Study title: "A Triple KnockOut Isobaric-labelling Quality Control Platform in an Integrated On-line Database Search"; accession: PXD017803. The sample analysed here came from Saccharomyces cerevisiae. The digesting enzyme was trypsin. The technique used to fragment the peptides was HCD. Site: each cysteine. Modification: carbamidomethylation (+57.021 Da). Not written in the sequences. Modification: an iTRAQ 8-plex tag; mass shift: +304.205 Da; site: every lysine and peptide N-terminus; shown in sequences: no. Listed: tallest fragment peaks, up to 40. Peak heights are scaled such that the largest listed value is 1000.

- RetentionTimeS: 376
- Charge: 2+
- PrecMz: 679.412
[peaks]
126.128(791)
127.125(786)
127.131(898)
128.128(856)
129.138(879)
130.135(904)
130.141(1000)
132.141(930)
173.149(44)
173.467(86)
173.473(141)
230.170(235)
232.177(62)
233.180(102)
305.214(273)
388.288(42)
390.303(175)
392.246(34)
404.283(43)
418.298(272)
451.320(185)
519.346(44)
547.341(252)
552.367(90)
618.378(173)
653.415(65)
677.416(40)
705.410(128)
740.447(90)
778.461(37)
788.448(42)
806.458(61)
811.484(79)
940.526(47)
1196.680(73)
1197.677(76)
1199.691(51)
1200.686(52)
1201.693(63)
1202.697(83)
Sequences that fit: {"LEASTTK": "99%"}
PTMs: only the fixed ones
Elemental formula: C45[13C]14H104N14[15N]2O19
Matched intensity: 20%
Bond coverage: 6 of 6
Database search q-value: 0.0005
Identified fragments: 305.21 cleaved tag | 390.30 a1 | 418.30 b1 | 451.32 y1 | 519.35 a2 | 547.34 b2 | 552.37 y2 | 618.38 b3 | 653.42 y3 | 677.42 a4 | 705.41 b4 | 740.45 y4 | 778.46 a5 | 788.45 b5-H2O | 806.46 b5 | 811.48 y5 | 940.53 y6